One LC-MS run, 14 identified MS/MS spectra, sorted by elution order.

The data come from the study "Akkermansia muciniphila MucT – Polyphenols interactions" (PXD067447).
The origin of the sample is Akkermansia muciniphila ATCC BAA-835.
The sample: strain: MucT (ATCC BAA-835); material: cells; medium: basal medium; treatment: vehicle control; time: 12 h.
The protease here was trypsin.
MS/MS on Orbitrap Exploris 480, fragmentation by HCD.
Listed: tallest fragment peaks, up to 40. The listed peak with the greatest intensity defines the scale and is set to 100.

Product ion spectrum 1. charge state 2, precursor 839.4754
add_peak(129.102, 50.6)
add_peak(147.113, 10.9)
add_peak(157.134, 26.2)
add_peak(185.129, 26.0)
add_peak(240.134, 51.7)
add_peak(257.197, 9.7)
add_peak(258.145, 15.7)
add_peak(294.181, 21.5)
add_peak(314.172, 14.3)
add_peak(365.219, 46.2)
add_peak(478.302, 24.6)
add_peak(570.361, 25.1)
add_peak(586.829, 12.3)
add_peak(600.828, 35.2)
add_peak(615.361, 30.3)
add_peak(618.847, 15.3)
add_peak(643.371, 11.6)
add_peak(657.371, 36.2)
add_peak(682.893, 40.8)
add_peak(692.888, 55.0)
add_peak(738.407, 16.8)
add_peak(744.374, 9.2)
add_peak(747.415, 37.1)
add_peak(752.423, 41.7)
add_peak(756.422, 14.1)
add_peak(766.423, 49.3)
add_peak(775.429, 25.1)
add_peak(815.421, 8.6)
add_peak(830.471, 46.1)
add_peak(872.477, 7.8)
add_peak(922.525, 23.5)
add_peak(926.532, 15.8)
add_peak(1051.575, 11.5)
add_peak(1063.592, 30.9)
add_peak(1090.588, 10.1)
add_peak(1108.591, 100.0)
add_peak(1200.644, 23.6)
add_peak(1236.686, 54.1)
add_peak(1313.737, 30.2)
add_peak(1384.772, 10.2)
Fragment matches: 147.113 y1; 294.181 y2; 365.219 y3; 478.302 y4; 615.361 y5; 752.423 y6; 922.525 y8; 1051.575 y9; 1108.591 y10; 1236.686 y11; 618.847 y11 2+; 682.893 y12 2+; 747.415 y13 2+; 185.129 b2; 314.172 b3; 570.361 b5; 756.422 b7; 926.532 b9; 1063.592 b10; 1200.644 b11; 600.828 b11 2+; 1313.737 b12; 657.371 b12 2+; 1384.772 b13; 692.888 b13 2+; 766.423 b14 2+; 129.102 y1-H2O; 1090.588 y10-H2O; 157.134 a2; 830.471 precursor-H2O 2+; 240.134 int. EK-H2O; 257.197 int. KK; 258.145 int. EK
Best match: AIEKKGEGIHHIAFK (prob. 99%)
Mass error: +0.0 ppm
Neutral mass: 1676.936 Da

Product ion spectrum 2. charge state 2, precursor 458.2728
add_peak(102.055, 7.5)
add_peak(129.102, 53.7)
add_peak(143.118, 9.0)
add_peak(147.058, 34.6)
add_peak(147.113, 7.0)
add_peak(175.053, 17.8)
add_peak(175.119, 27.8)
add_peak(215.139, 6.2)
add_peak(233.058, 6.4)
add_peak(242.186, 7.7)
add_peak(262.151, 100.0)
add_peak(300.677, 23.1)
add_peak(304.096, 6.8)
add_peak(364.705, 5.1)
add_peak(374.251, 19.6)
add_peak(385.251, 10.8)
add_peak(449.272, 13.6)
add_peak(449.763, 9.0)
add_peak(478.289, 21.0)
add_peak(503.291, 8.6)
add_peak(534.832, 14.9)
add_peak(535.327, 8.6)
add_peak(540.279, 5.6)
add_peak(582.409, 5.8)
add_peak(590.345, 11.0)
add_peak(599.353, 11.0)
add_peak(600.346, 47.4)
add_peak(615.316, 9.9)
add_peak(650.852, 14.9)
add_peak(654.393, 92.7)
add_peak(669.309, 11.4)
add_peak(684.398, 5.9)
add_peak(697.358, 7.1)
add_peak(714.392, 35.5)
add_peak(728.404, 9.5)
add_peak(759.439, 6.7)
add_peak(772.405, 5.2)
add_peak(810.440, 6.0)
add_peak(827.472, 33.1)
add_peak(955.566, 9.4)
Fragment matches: 175.119 y1; 262.151 y2; 654.393 b6; 615.316 y5-NH3; 728.404 y6-NH3; 364.705 y6-NH3 2+; 143.118 a2; 449.272 precursor-H2O 2+; 449.763 precursor-NH3 2+
Best match: GLIRVDSR (prob. 90%)
Mass error: +1.4 ppm
Neutral mass: 914.531 Da
Another precursor seems to contribute: ACEIKLNPEAKR [z=3] - 175.053 b2; 304.096 b3; 374.251 y3; 503.291 y4; 600.346 y5; 714.392 y6; 772.405 b7; 827.472 y7; 955.566 y8

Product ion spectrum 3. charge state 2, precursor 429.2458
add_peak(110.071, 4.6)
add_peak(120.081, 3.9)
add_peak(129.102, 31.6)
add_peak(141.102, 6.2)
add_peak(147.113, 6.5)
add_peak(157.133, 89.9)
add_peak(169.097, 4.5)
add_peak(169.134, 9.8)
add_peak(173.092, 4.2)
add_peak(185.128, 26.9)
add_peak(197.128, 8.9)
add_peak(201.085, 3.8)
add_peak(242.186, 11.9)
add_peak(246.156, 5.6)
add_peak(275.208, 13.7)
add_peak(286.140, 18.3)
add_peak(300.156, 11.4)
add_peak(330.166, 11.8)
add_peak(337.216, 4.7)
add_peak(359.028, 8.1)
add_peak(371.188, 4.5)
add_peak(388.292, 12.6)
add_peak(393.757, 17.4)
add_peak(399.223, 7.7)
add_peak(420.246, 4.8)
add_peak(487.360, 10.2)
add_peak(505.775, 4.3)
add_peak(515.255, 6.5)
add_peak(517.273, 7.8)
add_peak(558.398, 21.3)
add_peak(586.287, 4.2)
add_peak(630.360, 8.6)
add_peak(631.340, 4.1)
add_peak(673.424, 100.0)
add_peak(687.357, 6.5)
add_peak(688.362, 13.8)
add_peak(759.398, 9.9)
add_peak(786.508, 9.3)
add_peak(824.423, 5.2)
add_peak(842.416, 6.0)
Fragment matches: 246.156 y2; 517.273 y5; 630.360 y6; 420.246 precursor-H2O 2+
Best match: QVIGVDAR (prob. 90%)
Mass error: +0.4 ppm
Neutral mass: 856.477 Da
Another precursor seems to contribute: ALDAVLKK [z=2] - 147.113 y1; 185.128 b2; 275.208 y2; 300.156 b3; 388.292 y3; 487.360 y4; 558.398 y5; 673.424 y6; 786.508 y7

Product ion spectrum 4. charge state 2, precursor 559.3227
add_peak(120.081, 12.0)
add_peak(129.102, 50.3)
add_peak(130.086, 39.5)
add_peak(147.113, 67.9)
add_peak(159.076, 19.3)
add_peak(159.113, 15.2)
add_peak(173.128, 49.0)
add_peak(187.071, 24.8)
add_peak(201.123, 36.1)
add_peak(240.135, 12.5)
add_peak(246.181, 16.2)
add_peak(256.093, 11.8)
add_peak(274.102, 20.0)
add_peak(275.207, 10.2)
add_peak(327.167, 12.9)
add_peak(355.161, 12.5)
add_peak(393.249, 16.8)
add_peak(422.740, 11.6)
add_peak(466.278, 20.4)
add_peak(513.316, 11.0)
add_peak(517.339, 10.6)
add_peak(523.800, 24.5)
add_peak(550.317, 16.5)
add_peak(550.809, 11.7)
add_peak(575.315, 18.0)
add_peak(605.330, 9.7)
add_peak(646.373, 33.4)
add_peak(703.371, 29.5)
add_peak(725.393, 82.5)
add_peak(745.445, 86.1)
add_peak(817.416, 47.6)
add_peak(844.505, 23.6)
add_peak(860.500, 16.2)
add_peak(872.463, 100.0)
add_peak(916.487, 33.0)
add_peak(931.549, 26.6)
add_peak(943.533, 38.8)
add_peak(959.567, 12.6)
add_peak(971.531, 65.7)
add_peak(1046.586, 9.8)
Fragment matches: 147.113 y1; 246.181 y2; 393.249 y3; 605.330 y5; 860.500 y7; 959.567 y8; 523.800 y9 2+; 159.076 b2; 513.316 b5; 725.393 b7; 872.463 b8; 971.531 b9; 129.102 y1-H2O; 130.086 y1-NH3; 240.135 b3-H2O; 943.533 a9; 550.317 precursor-H2O 2+; 550.809 precursor-NH3 2+; 120.081 imm F
Best match: ASVVRPDFVK (prob. 99%)
Mass error: +1.5 ppm
Neutral mass: 1116.631 Da

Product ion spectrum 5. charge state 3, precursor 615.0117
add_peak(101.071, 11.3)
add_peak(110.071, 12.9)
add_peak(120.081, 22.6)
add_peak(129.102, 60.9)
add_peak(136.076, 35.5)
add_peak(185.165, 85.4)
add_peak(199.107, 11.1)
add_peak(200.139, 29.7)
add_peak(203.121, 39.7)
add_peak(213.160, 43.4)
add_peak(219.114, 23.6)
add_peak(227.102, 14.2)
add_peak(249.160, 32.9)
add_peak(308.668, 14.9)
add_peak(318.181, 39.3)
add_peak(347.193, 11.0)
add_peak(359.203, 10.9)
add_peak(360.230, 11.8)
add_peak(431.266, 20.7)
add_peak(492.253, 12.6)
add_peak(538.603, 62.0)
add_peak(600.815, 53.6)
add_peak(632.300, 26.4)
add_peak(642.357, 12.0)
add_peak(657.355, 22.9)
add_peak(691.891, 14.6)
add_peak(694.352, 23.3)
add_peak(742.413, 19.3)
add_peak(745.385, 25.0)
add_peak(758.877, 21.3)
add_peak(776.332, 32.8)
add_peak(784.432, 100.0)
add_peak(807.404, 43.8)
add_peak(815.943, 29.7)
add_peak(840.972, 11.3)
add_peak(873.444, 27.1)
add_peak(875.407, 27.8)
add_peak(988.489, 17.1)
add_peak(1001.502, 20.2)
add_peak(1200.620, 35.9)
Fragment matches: 347.193 y3; 308.668 y6 2+; 1200.620 y12; 600.815 y12 2+; 657.355 y13 2+; 742.413 y15 2+; 815.943 y16 2+; 213.160 b2; 360.230 b3; 431.266 b4; 185.165 a2; 318.181 int. FAV; 120.081 imm F
Best match: VIFAVLPAKNSSPATKAE (prob. 90%)
Mass error: -6.4 ppm
Neutral mass: 1842.013 Da
Another precursor seems to contribute: NLQQLADEAAR [z=2] - 632.300 y6; 745.385 y7; 873.444 y8; 1001.502 y9

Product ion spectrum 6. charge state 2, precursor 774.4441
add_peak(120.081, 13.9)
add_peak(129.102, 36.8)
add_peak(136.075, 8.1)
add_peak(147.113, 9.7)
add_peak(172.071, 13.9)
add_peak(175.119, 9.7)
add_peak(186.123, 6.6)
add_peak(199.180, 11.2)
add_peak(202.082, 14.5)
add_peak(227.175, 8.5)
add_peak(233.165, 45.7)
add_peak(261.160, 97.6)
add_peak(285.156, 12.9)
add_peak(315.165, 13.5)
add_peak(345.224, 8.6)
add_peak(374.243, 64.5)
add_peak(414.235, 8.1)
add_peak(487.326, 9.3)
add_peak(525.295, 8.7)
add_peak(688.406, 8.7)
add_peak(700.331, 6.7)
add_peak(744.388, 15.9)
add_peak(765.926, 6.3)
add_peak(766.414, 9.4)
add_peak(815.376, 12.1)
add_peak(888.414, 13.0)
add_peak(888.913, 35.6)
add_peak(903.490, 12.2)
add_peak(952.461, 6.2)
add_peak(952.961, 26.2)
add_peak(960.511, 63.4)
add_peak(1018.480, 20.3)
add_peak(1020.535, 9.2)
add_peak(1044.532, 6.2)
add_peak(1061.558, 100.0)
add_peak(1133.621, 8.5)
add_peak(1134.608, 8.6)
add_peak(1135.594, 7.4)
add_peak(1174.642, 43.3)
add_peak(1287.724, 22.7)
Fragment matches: 147.113 y1; 688.406 y7; 903.490 y9; 960.511 y10; 1287.724 y13; 261.160 b2; 374.243 b3; 487.326 b4; 1061.558 b10; 1174.642 b11; 129.102 y1-H2O; 1044.532 b10-NH3; 233.165 a2; 765.926 precursor-NH3 2+; 199.180 int. LL-CO; 202.082 int. SN; 227.175 int. LL; 315.165 int. NSL; 120.081 imm F
Best match: IFLLTGQSNSLGAVK (prob. 99%)
Mass error: +1.1 ppm
Neutral mass: 1546.874 Da

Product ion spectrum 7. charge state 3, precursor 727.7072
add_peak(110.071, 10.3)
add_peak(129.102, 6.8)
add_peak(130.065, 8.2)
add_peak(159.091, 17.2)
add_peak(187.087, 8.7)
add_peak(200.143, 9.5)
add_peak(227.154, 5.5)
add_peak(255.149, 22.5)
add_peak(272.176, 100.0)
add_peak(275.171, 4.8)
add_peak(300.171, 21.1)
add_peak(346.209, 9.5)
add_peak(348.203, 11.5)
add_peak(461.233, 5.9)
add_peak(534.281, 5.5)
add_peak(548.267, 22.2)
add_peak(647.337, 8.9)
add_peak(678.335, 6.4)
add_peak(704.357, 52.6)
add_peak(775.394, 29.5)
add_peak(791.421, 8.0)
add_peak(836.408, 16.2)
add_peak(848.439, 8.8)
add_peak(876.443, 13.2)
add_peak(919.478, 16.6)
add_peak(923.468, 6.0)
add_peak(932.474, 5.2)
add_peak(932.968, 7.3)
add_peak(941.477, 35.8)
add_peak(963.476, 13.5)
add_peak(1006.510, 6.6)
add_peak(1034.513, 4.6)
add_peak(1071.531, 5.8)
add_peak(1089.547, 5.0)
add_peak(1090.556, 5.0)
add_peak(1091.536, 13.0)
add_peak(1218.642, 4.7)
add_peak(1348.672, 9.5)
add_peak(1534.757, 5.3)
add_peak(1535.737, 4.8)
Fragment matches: 275.171 y2; 346.209 y3; 461.233 y4; 548.267 y5; 647.337 y6; 704.357 y7; 775.394 y8; 876.443 y9; 963.476 y10; 1034.513 y11; 1091.536 y12; 1348.672 y15; 836.408 y17 2+; 941.477 y19 2+; 300.171 b2; 1218.642 b11; 129.102 y1-H2O; 932.474 y19-H2O 2+; 932.968 y19-NH3 2+; 272.176 a2; 348.203 int. PIH; 534.281 int. PIHW; 678.335 int. PIHWGS; 110.071 imm H; 159.091 imm W
Best match: WIPIHWGSLGASTAGVSDAQK (prob. 99%)
Mass error: -0.8 ppm
Neutral mass: 2180.100 Da

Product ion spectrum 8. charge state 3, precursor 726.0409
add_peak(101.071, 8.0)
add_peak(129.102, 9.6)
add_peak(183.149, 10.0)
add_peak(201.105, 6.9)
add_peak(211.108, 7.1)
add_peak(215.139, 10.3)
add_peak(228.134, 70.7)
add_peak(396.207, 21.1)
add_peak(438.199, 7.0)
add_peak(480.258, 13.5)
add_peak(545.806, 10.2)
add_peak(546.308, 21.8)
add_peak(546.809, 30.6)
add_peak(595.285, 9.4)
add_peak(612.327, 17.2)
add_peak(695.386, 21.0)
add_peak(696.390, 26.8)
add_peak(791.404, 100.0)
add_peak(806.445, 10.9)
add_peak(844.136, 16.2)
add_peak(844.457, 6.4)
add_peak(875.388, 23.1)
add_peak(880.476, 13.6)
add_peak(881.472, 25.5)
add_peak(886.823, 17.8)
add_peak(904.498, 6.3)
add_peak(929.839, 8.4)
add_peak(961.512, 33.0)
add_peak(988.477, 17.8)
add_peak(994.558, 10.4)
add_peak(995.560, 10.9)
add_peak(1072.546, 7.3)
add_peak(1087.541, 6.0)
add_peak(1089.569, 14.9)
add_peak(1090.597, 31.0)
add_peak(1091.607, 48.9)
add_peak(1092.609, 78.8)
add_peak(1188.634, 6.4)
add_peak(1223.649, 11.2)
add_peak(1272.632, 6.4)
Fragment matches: 480.258 y4; 595.285 y5; 791.404 y7; 396.207 y7 2+; 904.498 y8; 961.512 y9; 1089.569 y10; 1188.634 y11; 875.388 b8; 438.199 b8 2+; 988.477 b9; 1087.541 b10; 1272.632 b12; 1072.546 y10-NH3; 101.071 imm Q
Best match: TTKDGGWEIVQGLPVDAFSR (prob. 90%)
Mass error: +2.2 ppm
Neutral mass: 2175.101 Da

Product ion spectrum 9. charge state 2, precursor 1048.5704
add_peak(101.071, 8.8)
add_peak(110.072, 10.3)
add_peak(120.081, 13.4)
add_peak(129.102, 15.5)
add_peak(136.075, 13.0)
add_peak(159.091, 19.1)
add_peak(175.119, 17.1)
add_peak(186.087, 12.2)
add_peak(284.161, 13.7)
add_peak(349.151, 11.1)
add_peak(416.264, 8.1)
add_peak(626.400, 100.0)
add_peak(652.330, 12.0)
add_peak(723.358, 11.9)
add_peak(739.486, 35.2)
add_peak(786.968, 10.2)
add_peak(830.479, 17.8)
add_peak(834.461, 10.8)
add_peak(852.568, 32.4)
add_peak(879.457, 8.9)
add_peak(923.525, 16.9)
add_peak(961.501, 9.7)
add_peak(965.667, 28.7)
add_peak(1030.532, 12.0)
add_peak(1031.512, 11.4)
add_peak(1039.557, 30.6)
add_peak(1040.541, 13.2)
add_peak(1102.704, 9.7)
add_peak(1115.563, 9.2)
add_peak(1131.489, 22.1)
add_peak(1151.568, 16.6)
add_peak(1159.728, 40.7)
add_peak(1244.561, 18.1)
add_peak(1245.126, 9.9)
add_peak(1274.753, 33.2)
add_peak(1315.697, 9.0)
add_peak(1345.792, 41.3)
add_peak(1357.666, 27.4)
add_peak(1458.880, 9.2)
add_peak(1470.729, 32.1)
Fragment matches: 175.119 y1; 416.264 y3; 626.400 y5; 739.486 y6; 852.568 y7; 965.667 y8; 1102.704 y9; 1159.728 y10; 1274.753 y11; 1345.792 y12; 1458.880 y13; 786.968 y14 2+; 830.479 y15 2+; 923.525 y16 2+; 1131.489 b10; 1244.561 b11; 1357.666 b12; 1470.729 b13; 961.501 b17 2+; 1039.557 precursor-H2O 2+; 101.071 imm Q; 110.072 imm H; 136.075 imm Y; 159.091 imm W
Best match: YSWSNLADGHLLLPLLQR (prob. 99%)
Mass error: +2.3 ppm
Neutral mass: 2095.126 Da

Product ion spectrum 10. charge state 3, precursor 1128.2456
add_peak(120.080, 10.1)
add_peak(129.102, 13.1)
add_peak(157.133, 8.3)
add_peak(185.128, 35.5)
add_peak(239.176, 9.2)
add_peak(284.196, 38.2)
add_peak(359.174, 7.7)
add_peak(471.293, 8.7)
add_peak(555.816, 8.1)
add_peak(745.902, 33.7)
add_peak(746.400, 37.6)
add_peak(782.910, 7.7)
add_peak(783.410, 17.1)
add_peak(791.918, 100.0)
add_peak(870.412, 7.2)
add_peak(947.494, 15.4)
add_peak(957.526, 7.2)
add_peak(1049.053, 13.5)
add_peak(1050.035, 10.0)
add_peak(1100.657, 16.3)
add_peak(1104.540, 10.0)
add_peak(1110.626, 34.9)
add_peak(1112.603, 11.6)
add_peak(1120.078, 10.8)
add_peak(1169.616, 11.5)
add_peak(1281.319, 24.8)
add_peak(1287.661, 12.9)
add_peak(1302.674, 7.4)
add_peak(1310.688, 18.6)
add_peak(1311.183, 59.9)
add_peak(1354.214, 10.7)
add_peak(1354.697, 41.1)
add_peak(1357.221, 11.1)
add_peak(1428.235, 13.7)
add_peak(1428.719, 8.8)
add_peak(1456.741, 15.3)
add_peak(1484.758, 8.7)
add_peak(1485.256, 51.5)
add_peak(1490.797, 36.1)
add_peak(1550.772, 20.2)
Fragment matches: 471.293 y4; 1110.626 y9; 555.816 y9 2+; 1490.797 y13; 745.902 y13 2+; 1310.688 y24 2+; 1484.758 y28 2+; 185.128 b2; 284.196 b3; 1456.741 b28 2+; 129.102 y1-H2O; 157.133 a2; 359.174 int. AVMG; 120.080 imm F; 746.400 y13 2+ M+1
Best match: LAVMGGFSPADLAAMAEFIPPADPKREEPINK (prob. 90%)
Mass error: +1.4 ppm
Neutral mass: 3381.715 Da

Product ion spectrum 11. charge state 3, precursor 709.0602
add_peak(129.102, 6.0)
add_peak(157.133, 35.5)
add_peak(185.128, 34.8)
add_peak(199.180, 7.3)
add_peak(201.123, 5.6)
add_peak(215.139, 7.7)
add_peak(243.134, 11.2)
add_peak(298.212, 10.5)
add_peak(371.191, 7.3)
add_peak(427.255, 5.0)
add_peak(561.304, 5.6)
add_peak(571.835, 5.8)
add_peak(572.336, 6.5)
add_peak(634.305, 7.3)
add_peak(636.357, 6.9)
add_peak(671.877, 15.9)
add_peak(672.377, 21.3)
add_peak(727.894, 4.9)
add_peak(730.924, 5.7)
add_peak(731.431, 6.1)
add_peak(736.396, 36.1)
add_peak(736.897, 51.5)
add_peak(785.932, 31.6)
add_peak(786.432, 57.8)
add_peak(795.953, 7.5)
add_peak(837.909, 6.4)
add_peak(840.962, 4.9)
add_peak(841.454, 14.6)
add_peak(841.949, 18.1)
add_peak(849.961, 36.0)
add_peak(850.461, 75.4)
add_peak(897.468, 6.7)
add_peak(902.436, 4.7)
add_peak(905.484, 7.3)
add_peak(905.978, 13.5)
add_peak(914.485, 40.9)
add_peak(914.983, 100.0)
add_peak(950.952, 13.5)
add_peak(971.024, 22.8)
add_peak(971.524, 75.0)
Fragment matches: 571.835 y10 2+; 636.357 y11 2+; 671.877 y12 2+; 736.396 y13 2+; 785.932 y14 2+; 849.961 y15 2+; 914.485 y16 2+; 971.024 y17 2+; 185.128 b2; 298.212 b3; 427.255 b4; 840.962 y15-H2O 2+; 841.454 y15-NH3 2+; 905.484 y16-H2O 2+; 157.133 a2; 371.191 int. LEQ; 572.336 y10 2+ M+1; 672.377 y12 2+ M+1; 736.897 y13 2+ M+1; 786.432 y14 2+ M+1; 841.949 y15-NH3 2+ M+1; 905.978 y16-H2O 2+ M+1
Best match: ALLEQVEAEVERQAALLSR (prob. 90%)
Mass error: +2.3 ppm
Neutral mass: 2124.159 Da

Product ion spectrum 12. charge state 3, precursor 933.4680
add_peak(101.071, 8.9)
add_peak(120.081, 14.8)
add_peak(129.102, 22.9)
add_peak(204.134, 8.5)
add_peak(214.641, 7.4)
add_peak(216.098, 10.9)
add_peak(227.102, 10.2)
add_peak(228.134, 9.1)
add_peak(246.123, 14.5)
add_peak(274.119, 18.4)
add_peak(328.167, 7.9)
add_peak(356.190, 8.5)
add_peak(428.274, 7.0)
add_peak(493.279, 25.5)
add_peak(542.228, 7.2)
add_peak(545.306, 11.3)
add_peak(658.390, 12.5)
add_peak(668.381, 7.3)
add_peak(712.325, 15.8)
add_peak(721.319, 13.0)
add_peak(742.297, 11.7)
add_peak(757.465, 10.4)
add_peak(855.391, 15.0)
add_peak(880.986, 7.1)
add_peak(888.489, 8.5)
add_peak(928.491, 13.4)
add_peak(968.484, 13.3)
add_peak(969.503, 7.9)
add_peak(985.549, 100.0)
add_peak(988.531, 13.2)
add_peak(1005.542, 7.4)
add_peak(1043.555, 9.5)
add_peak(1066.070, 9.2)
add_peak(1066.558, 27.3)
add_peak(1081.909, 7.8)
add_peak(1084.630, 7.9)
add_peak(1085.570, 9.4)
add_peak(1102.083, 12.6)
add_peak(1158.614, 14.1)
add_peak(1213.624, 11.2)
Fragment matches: 204.134 y2; 545.306 y5; 658.390 y6; 757.465 y7; 888.489 y8; 985.549 y9; 493.279 y9 2+; 1084.630 y10; 274.119 b2; 129.102 y1-H2O; 246.123 a2; 328.167 int. VPM; 542.228 int. PEWE; 668.381 int. PMVIQV; 101.071 imm Q
Best match: SWPEWEEALLEENTVPMVIQVNGK (prob. 90%)
Mass error: +6.7 ppm
Neutral mass: 2797.382 Da

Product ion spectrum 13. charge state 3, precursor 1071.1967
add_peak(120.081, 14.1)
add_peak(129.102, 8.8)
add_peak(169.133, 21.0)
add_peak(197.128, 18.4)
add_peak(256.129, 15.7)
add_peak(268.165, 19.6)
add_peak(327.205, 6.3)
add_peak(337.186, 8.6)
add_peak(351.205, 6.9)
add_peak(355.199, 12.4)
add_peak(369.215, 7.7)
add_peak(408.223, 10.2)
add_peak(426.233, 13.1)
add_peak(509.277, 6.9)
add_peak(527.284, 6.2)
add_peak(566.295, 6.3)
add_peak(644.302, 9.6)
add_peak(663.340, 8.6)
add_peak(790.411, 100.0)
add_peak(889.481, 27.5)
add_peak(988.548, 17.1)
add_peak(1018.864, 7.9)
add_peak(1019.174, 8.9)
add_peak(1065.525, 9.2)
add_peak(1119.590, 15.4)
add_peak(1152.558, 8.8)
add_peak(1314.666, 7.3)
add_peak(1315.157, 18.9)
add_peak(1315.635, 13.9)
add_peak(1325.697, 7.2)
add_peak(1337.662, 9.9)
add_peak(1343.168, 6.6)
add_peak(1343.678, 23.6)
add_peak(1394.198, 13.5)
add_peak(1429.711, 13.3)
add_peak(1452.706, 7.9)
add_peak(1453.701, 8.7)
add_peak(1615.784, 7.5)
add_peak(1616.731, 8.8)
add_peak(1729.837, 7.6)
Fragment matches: 790.411 y7; 889.481 y8; 988.548 y9; 1119.590 y10; 1337.662 y12; 1452.706 y13; 1615.784 y14; 1314.666 y24 2+; 1343.168 y25 2+; 256.129 b3; 355.199 b4; 426.233 b5; 527.284 b6; 129.102 y1-H2O; 337.186 b4-H2O; 408.223 b5-H2O; 509.277 b6-H2O; 566.295 b7-H2O; 663.340 b8-H2O; 327.205 a4; 1065.525 precursor-NH3 3+; 169.133 int. PV-CO; 197.128 int. PV; 268.165 int. APV; 369.215 int. PVAT; 120.081 imm F; 1315.157 y24 2+ M+1; 1453.701 y13 M+1
Best match: SAPVATGPVEGAADFILYDSMMVVPGMTEKK (prob. 90%)
Mass error: +1.0 ppm
Neutral mass: 3210.568 Da

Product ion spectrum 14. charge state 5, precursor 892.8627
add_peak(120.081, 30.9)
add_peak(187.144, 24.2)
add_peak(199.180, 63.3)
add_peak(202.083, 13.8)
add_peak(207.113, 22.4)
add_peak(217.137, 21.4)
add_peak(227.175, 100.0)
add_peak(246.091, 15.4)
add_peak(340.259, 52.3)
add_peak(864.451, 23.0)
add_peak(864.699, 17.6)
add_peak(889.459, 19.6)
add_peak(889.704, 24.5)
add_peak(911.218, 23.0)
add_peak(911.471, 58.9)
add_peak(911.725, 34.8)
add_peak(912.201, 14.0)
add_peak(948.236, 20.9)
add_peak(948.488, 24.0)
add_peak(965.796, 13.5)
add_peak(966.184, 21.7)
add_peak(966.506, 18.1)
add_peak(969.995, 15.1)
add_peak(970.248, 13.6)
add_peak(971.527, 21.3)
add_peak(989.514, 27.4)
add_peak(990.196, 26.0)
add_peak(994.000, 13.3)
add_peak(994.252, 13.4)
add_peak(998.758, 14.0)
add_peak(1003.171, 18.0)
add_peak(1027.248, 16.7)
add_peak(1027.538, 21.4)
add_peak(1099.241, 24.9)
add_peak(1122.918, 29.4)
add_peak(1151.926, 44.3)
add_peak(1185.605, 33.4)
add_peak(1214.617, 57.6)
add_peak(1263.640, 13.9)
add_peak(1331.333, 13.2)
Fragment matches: 971.527 y17 2+; 989.514 y26 3+; 1099.241 y29 3+; 1122.918 y30 3+; 1151.926 y31 3+; 1185.605 y32 3+; 1214.617 y33 3+; 1263.640 y34 3+; 227.175 b2; 340.259 b3; 199.180 a2; 889.459 precursor-NH3 5+; 202.083 int. NS; 246.091 int. MN; 120.081 imm F
Best match: LLLMNSFSTSADTLAYLEKYAADGFADRAEVELLQNRVPK (prob. 90%)
Mass error: +0.8 ppm
Neutral mass: 4459.277 Da